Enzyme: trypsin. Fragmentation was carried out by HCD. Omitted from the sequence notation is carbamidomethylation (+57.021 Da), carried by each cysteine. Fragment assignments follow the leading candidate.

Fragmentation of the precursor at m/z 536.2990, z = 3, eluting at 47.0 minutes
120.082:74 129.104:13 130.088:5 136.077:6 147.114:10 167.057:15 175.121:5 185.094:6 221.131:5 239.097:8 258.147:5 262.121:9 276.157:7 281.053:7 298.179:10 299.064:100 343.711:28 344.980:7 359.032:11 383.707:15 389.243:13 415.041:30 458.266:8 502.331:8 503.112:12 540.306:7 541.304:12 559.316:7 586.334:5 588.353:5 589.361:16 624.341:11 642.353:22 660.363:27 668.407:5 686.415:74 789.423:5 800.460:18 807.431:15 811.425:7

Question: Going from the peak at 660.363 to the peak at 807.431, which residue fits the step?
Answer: The residue matching the gap of 147.068 is phenylalanine (F), residue mass 147.068.

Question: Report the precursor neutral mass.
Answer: 1605.875 Da; that is (m/z − 1.00728) times 3.

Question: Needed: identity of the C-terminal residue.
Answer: Lysine (K).

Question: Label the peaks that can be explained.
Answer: 686.415: y6, 120.082: F immonium, 343.711: y6++, 660.363: b6, 642.353: b6-H2O, 800.460: y7, 589.361: y5, 807.431: b7, 389.243: y3, 129.104: y1-H2O, 541.304: b5-H2O, 147.114: y1, 298.179: int(PSI), 262.121: int(FN), 458.266: b4, 502.331: y4, 276.157: y2, 559.316: b5, 540.306: int(PSILE), 185.094: int(PS), 789.423: b7-H2O, 668.407: y6-H2O, 130.088: y1-NH3, 258.147: y2-H2O

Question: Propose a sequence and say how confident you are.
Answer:
#1 KTN(deam)LTTFNPSILEK | 99%

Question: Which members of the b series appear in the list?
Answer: b4, b5, b6 and b7.

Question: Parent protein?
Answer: Alpha-N-acetylneuraminate alpha-2,8-sialyltransferase ST8SIA3 (ST8SIA3, O43173), residues 204 to 217.

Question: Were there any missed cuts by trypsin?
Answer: The missed-cleavage count is 1, with no cut after K1.

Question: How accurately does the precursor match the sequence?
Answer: Calculated m/z 536.2944 implies an error of +8.6 ppm.